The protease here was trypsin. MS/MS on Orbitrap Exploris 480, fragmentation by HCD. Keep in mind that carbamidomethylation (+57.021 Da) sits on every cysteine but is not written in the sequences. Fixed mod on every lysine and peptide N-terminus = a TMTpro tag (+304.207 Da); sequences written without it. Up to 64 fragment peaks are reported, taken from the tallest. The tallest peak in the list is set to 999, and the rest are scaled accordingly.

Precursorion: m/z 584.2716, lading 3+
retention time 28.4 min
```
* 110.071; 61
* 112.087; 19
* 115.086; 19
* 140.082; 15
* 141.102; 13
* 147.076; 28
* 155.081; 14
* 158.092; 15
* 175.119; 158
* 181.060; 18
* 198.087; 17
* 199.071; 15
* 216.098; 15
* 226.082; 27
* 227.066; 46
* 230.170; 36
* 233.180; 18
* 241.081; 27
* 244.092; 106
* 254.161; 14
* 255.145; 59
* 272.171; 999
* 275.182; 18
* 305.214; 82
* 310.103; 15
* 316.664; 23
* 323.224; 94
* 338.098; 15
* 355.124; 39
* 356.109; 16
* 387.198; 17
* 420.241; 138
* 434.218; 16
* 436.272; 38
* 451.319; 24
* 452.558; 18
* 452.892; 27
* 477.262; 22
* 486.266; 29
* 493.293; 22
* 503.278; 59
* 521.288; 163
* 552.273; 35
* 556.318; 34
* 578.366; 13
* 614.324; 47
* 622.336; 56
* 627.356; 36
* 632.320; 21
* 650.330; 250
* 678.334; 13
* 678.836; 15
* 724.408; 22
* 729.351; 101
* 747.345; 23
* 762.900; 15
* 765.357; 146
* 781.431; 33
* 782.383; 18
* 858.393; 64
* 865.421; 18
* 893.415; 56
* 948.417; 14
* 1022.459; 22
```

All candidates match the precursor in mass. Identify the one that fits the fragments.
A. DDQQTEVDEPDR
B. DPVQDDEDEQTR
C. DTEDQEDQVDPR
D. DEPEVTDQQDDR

Best fit: C
Per candidate, the matched b and y ions number 3 for A, 2 for B, 13 for C and 2 for D.

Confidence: 0.99
Assigned peaks: immonium R-NH3 112.087, y1-NH3 158.092, y1 175.119, int DQ-CO 216.098, int DQ 244.092, y2-H2O 254.161, y2-NH3 255.145, y2 272.171, intact tag 305.214, y3 387.198, b1 420.241, y4 486.266, a2 493.293, b2-H2O 503.278, b2 521.288, y5 614.324, a3 622.336, b3-H2O 632.320, b3 650.330, y6 729.351, b4-H2O 747.345, b4 765.357, y7 858.393, a5 865.421, b5 893.415, b6 1022.459